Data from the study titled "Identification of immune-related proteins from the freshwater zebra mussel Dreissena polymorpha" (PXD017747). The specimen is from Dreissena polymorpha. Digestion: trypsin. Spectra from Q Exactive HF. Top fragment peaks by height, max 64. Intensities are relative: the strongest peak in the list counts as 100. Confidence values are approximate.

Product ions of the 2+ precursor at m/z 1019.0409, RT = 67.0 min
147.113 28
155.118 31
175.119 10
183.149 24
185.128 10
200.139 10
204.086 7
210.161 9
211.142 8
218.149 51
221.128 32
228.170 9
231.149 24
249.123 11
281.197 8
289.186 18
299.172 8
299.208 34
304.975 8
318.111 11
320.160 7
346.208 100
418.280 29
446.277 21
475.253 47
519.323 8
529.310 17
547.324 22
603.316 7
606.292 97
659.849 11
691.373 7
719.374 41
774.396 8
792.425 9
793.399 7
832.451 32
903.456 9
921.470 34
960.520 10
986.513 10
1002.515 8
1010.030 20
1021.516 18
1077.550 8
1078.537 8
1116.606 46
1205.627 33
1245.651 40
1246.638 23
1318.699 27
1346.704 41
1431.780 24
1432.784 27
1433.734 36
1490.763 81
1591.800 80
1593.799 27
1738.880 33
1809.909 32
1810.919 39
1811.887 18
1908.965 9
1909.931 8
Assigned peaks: 147.113 = y1 +K, 218.149 = y2 +A, 289.186 = y3 +A, 346.208 = y4 +G, 475.253 = y5 +E, 606.292 = y6 +M, 719.374 = y7 +I, 832.451 = y8 +L, 960.520 = y9 +Q, 1116.606 = y11 +VG, 1245.651 = y12 +E, 1346.704 = y13 +T, 1433.734 = y14 +S, 1490.763 = y15 +G, 1591.800 = y16 +T, 1738.880 = y17 +F, 1809.909 = y18 +A, 1908.965 = y19 +V, 228.170 = b2 +KV, 299.208 = b3 +A, 446.277 = b4 +F, 547.324 = b5 +T, 691.373 = b7 +GS, 792.425 = b8 +T, 921.470 = b9 +E, 1077.550 = b11 +VG, 1205.627 = b12 +Q, 603.316 = b12++, 1318.699 = b13 +L, 659.849 = b13++, 1431.780 = b14 +I, 200.139 = y2-H2O, 210.161 = b2-H2O, 211.142 = b2-NH3, 281.197 = b3-H2O, 529.310 = b5-H2O, 903.456 = b9-H2O, 1002.515 = b10-H2O, 418.280 = a4, 1010.030 = precursor-H2O++, 221.128 = int. FT-CO, 249.123 = int. FT, 299.172 = int. GQL, 318.111 = int. MEG, 320.160 = int. AFT, 1432.784 = b14 M+1, 1810.919 = y18 M+1
Sequence: KVAFTGSTEVGQLIMEGAAK (confidence 99%)
Modifications: none
Theoretical neutral mass: 2036.0612 Da
Precursor error: +3.0 ppm
Bonds covered: 18 of 19
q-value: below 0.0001
Protein match: Omega-crystallin (DPMN_143512, A0A9D4GGH5)
Residues: 236-255
Residues the ladder does not order: V10-G11